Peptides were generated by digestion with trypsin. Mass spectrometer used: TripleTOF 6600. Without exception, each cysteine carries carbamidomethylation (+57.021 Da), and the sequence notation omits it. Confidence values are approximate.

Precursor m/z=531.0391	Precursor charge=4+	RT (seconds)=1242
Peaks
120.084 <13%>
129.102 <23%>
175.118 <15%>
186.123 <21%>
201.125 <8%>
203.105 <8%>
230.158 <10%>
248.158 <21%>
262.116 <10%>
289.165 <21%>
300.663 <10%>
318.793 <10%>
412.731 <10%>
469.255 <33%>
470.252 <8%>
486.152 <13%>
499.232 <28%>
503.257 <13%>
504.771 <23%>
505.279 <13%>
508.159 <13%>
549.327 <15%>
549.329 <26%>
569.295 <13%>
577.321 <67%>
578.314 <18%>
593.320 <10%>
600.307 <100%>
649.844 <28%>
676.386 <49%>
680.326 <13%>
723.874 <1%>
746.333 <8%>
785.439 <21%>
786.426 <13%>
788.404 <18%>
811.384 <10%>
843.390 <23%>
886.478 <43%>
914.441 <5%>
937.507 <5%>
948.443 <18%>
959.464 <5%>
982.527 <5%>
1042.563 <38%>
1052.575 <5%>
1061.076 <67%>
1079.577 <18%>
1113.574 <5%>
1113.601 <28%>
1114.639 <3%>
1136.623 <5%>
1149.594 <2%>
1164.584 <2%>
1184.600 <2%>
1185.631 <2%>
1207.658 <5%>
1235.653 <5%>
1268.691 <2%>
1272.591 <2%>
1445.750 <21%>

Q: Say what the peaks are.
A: y5 = 600.307; b5 = 577.321; precursor++ = 1061.076; b6 = 676.386; y8 = 886.478; y10 = 1042.563; b8++ = 469.255; y13++ = 649.844; y11 = 1113.601; b9++ = 504.771; b5++ = 289.165; internal GK = 186.123; y7 = 785.439; y14 = 1445.750; b10 = 1079.577; b17+++ = 578.314; y1 = 175.118; a5 = 549.327; imm. F = 120.084; y4 = 503.257; y5++ = 300.663; internal VT = 201.125; b8 = 937.507; b12 = 1235.653

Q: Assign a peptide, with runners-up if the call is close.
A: VRPSHVFNAAGVTGKPNVDR (confidence 0.99)

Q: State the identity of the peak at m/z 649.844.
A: At m/z 649.844 the ion is y13++, which denotes the last 13 residues (NAAGVTGKPNVDR), charge 2+.